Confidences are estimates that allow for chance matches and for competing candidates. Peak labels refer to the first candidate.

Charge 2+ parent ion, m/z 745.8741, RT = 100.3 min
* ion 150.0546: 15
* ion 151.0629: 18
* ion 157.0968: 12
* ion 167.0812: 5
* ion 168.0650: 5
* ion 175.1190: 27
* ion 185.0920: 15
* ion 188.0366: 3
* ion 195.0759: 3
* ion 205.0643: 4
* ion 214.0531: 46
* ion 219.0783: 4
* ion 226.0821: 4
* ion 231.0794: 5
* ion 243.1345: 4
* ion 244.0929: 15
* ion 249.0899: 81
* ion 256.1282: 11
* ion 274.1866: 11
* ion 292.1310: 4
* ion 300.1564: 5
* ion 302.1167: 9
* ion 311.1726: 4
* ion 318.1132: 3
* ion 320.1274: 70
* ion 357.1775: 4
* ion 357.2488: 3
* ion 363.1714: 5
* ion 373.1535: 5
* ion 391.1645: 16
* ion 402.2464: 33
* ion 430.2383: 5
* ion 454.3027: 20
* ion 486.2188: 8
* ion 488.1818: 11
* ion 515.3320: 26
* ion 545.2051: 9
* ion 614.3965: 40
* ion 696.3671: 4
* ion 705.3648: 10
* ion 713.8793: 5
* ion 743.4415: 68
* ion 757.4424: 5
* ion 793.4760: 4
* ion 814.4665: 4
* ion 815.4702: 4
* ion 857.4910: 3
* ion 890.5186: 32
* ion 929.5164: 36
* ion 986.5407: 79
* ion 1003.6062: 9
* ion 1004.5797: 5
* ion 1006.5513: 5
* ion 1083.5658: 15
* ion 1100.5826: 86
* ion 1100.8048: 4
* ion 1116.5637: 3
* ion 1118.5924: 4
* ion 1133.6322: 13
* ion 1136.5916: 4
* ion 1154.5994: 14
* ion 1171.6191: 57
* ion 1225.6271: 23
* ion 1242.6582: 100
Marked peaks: 175.1190 is y1 +R, 274.1866 is y2 +V, 402.2464 is y3 +Q, 515.3320 is y4 +I, 614.3965 is y5 +V, 743.4415 is y6 +E, 929.5164 is y7 +W, 986.5407 is y8 +G, 1100.5826 is y9 +N, 1171.6191 is y10 +A, 1242.6582 is y11 +A, 249.0899 is b2 +TM[Oxidation], 320.1274 is b3 +A, 391.1645 is b4 +A, 1083.5658 is y9-NH3, 1154.5994 is y10-NH3, 1225.6271 is y11-NH3, 185.0920 is b2-CH4SO, 231.0794 is b2-H2O, 256.1282 is b3-CH4SO, 302.1167 is b3-H2O, 373.1535 is b4-H2O, 488.1818 is b5-NH3, 545.2051 is b6-NH3, 292.1310 is a3, 363.1714 is a4, 713.8793 is parent-CH4SO^2+, 219.0783 is internal M[Oxidation]A
What it could be:
#1 TM[Oxidation]AANGWEVIQVR, 99%
PTMs: oxidation on M2 | Molecular formula: C64H103N19O20S | Monoisotopic mass: 1489.7347 Da | Mass error: -0.7 ppm | Matched intensity: 74% | Cleavages seen: 11 of 12 | Observed mass: 1489.734 Da | Residues whose order the peaks leave open: T1-M2

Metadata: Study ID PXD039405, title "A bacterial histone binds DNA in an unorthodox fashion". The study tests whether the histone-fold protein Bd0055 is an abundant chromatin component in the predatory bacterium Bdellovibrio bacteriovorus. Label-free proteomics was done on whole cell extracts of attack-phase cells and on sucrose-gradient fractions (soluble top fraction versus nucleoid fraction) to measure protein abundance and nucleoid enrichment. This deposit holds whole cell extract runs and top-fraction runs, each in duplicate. Sample details: organism: Bdellovibrio bacteriovorus; material: cells; extract: whole cell extract; method: Q Exactive, HCD, 120 min gradient. The protease here was trypsin. Fragment ions were generated by HCD.